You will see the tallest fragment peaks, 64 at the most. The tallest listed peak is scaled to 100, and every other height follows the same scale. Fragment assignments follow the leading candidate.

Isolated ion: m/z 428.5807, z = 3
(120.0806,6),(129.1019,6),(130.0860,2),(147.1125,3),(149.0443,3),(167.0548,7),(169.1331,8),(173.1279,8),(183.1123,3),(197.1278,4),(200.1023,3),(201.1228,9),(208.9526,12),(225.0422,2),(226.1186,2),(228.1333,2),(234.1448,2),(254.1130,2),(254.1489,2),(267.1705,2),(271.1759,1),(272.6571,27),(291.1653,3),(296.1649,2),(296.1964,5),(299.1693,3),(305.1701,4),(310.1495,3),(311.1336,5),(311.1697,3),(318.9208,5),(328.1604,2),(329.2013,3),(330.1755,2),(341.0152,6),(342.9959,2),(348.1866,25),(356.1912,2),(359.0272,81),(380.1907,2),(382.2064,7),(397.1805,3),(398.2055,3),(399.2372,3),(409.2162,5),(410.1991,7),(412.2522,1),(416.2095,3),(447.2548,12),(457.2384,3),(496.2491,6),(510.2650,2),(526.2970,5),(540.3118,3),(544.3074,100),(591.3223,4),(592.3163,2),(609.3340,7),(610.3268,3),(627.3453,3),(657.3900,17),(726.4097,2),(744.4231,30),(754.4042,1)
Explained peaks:
147.1125 y1 +K
234.1448 y2 +S
291.1653 y3 +G
348.1866 y4 +G
447.2548 y5 +V
544.3074 y6 +P
272.6571 y6++
657.3900 y7 +L
329.2013 y7++
744.4231 y8 +S
200.1023 b2 +QA
328.1604 b4 +AG
540.3118 b6 +VI
627.3453 b7 +S
129.1019 y1-H2O
130.0860 y1-NH3
330.1755 y4-H2O
526.2970 y6-H2O
726.4097 y8-H2O
254.1130 b3-NH3
310.1495 b4-H2O
311.1336 b4-NH3
409.2162 b5-H2O
410.1991 b5-NH3
609.3340 b7-H2O
169.1331 int PV-CO
173.1279 int IS-CO
183.1123 int IS-H2O
197.1278 int PV
201.1228 int IS
228.1333 int AGV
254.1489 int PVG
299.1693 int AAGV
311.1697 int PVGG
Best hit: QAAGVISLPVGGSK 99%
Modified residues: none | Formula: C56H98N16O18 | Intensity explained: 63% | Bonds covered: 10 of 13 | Observed mass: 1282.720 Da

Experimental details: organism=Homo sapiens. The digesting enzyme was trypsin. Which fragmentation method? HCD.